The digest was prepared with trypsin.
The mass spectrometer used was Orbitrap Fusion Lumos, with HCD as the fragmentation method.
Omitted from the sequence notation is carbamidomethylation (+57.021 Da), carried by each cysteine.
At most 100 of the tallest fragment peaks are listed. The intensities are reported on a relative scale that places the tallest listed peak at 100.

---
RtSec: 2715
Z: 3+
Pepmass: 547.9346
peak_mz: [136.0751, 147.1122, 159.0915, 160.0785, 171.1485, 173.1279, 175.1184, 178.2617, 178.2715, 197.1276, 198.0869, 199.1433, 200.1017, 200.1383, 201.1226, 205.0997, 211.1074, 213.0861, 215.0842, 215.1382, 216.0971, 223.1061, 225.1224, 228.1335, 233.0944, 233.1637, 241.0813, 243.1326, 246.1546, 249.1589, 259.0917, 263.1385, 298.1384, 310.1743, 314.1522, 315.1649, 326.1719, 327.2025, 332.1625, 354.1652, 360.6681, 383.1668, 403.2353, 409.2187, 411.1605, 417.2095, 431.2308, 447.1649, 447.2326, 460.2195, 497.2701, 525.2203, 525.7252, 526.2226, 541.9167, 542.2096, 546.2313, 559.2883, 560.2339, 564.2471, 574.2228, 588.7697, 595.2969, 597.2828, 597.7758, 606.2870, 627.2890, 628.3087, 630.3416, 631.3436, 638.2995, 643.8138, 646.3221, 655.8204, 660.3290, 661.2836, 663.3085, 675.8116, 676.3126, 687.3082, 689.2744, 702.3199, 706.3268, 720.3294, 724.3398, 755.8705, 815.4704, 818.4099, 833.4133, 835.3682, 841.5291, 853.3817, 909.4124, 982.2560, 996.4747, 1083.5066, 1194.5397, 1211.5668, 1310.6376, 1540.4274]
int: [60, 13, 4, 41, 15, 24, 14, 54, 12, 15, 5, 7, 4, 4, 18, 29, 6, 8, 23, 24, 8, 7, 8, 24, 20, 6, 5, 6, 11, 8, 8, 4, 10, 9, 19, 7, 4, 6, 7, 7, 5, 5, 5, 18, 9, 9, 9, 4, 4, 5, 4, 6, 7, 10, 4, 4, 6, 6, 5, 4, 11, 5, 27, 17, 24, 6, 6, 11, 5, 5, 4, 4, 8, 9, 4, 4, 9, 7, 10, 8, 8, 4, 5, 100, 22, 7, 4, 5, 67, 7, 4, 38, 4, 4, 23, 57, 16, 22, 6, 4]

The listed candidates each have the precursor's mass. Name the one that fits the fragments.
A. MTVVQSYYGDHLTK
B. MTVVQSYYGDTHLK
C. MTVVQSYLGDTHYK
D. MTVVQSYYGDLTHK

Chosen: C (MTVVQSYLGDTHYK). Matches (b and y ions) = 15 for A, 15 for B, 20 for C and 15 for D.

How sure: secure, 99%
Matched peaks: 136.0751 [imm Y]; 147.1122 [y1]; 171.1485 [int(VV-CO)]; 173.1279 [int(TV-CO)]; 198.0869 [int(QS-H2O)]; 199.1433 [int(VV)]; 200.1383 [int(VQ-CO)]; 201.1226 [int(TV)]; 205.0997 [a2]; 215.0842 [b2-H2O]; 216.0971 [int(QS)]; 228.1335 [int(VQ)]; 233.0944 [b2]; 310.1743 [y2]; 314.1522 [b3-H2O]; 315.1649 [int(VQS)]; 327.2025 [int(VVQ)]; 332.1625 [b3]; 360.6681 [y6++]; 403.2353 [a4]; 411.1605 [int(GDTH)]; 417.2095 [y7++]; 431.2308 [b4]; 447.2326 [y3]; 559.2883 [b5]; 597.2828 [y10-H2O++]; 597.7758 [y10-NH3++]; 606.2870 [y10++]; 628.3087 [b6-H2O]; 646.3221 [b6]; 655.8204 [y11++]; 663.3085 [y5]; 702.3199 [y6-H2O]; 720.3294 [y6]; 755.8705 [y13++]; 833.4133 [y7]; 996.4747 [y8]; 1083.5066 [y9]; 1194.5397 [y10-NH3]; 1211.5668 [y10]; 1310.6376 [y11]
Likely interfering peptide: ELEEWYAR [z=2] - 175.1184 [y1]; 243.1326 [b2]; 246.1546 [y2]; 409.2187 [y3]; 595.2969 [y4]; 724.3398 [y5]; 853.3817 [y6]